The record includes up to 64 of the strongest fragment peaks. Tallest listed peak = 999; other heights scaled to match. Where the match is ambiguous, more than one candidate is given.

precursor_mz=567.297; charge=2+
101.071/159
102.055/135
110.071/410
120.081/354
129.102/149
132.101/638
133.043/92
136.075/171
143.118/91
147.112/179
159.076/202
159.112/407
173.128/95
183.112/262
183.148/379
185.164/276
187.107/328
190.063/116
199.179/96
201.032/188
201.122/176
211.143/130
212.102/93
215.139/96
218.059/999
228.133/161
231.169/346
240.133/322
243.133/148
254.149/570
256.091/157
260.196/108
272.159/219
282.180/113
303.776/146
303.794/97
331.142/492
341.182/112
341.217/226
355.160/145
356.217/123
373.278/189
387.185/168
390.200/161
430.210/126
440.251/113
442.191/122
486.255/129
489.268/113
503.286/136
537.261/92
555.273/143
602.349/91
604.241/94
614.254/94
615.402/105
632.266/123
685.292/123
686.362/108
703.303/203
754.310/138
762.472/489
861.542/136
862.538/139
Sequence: GC[+57.0215]IVDSALSVL, near certain
Theoretical neutral mass: 1132.5798 Da | Explained intensity: 34% | Bonds covered: 7 of 10 | From protein: 40S ribosomal protein S6 (LOC116294612, A0A6P8HP05) | Residues: 99-109
Assignments: y_1 at 132.101 | Imm-C(cam) at 133.043 | a_2 at 190.063 | b_2 at 218.059 | y_2 at 231.169 | int SAL-H2O at 254.149 | int SAL at 272.159 | b_3 at 331.142 | int DSAL at 387.185 | b_4 at 430.210 | b_6-H2O at 614.254 | b_6 at 632.266 | b_7-H2O at 685.292 | y_7-H2O at 686.362 | b_7 at 703.303

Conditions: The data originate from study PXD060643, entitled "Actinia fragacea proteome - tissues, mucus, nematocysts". Species sampled: Actinia fragacea. Sample conditions: extract: SDT buffer protein extract, trypsin digest. Enzyme: trypsin. Instrument and fragmentation method: Q Exactive HF, HCD.